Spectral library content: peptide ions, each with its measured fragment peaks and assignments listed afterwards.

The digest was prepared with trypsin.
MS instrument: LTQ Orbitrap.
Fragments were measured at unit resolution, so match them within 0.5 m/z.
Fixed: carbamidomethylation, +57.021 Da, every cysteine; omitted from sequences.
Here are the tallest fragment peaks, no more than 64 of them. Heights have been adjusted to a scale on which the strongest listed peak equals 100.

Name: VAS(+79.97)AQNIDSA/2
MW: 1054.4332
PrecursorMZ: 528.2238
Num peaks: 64
177.32 2
203.11 1
228.02 2
273.98 7 y3-H2O
292.17 9 y3
311.22 2 b4-H3PO4
331.23 3
332.28 1
343.02 1
359.10 3
382.54 1
385.19 1
386.44 4
387.25 2
395.62 3
405.21 6 y4
409.11 2 b4
412.22 1
417.38 1
422.20 2
434.81 7
436.32 2
439.30 9 b5-H3PO4
461.26 3
470.27 17
470.94 9
471.67 1
504.77 1
509.27 1
510.54 24
511.22 2
516.01 6
519.29 100
537.12 8 b5
552.65 2
553.46 3 b6-H3PO4
554.21 1
558.38 1
575.17 3
621.67 2
625.23 2
626.61 1
637.51 1
647.28 3 y6
649.34 1
651.11 12 b6
658.26 1
661.01 2
665.83 4
666.46 10 b7-H3PO4
681.23 1
696.30 6
697.42 1
700.44 1
718.12 1
726.17 1
747.28 3 b7-NH3
757.39 2
764.22 24 b7
765.30 2 b7 isotope
795.57 3
879.40 14 b8
880.46 2 b8 isotope
966.23 4 b9
Estimated probability: 0.99

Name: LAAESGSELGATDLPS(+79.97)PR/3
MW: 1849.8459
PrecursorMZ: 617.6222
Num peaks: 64
253.18 10
283.31 21
355.60 17
364.37 12
374.09 12
385.40 12
404.61 38
416.33 18
428.15 10
438.35 100 y4-H3PO4
439.35 19 y4-H3PO4 isotope
472.13 28 b5
488.13 24
493.84 14 b11^2+
524.35 13
529.35 10 b6
530.40 17
544.40 14 b12^2+
545.13 11
595.22 13
599.36 74
600.21 28
608.11 52
609.01 25
623.96 14
645.28 16
649.38 42 y5
652.86 14
658.35 56 b14^2+
660.21 40
662.89 15
681.36 33 y13-H2O^2+
682.06 23
682.88 14
685.27 10
689.78 14
697.39 11
711.02 11
716.40 22
732.12 23
740.36 24
744.84 15
745.49 13 b8
746.15 17
747.35 33
764.30 18 y6
768.93 13
776.33 13
780.69 14
810.36 23
815.96 23
823.26 19
824.92 82 y16-H2O^2+
825.63 12
826.49 11
866.29 12
877.31 12
918.46 18 y8-H2O
931.47 10
957.46 10
975.51 17
986.33 19 b11
1042.70 12
1135.77 10
Estimated probability: 0.99